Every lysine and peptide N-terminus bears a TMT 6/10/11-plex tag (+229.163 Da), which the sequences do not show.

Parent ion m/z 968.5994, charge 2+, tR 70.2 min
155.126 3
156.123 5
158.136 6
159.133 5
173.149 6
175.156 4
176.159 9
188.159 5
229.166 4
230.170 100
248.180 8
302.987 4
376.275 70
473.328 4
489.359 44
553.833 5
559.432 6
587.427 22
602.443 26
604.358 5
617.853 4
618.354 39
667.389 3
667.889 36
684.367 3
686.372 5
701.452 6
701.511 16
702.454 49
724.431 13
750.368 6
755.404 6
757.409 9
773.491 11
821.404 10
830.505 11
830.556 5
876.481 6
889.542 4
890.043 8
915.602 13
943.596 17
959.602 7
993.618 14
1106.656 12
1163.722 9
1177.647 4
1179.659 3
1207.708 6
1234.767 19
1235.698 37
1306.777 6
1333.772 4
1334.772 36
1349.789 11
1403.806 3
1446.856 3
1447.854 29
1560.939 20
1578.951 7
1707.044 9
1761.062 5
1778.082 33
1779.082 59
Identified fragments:
- y1, 376.275
- y2, 489.359
- y3, 602.443
- y4, 701.511
- y5, 830.556
- y6, 993.618
- y8, 1163.722
- y9, 1234.767
- y10, 1349.789
- b1, 587.427
- b2, 702.454
- b3, 773.491
- b4, 830.505
- b5, 943.596
- b6, 1106.656
- b6 2+, 553.833
- b7, 1235.698
- b7 2+, 618.354
- b8, 1334.772
- b8 2+, 667.889
- b9, 1447.854
- b9 2+, 724.431
- b10, 1560.939
- a1, 559.432
- a5, 915.602
- a7, 1207.708
- a8, 1306.777
- precursor-H2O 2+, 959.602
- tag ion, 230.170
Top hit: KDAGIYEVILK [confident, 99%]
Formula: C82[13C]12H157N16[15N]3O23
Precursor mass error: -8.8 ppm
Share of listed intensity explained: 72%
Cleavages seen: 10 of 10
From protein: Myomesin-1 (MYOM1, A0A9L0SLX0)
Location: 1430-1440
Residues whose order the peaks leave open: none

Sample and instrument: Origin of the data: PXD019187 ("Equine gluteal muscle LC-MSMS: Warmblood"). The material is from Equus caballus. Experimental condition: strain: Warmblood; material: gluteus medius muscle; mixed groups: myofibrillar myopathy and control horses in one TMT10 set; extract: RIPA buffer protein extract, tryptic peptides. enzyme=trypsin. The mass spectrometer used for acquisition was Q Exactive HF.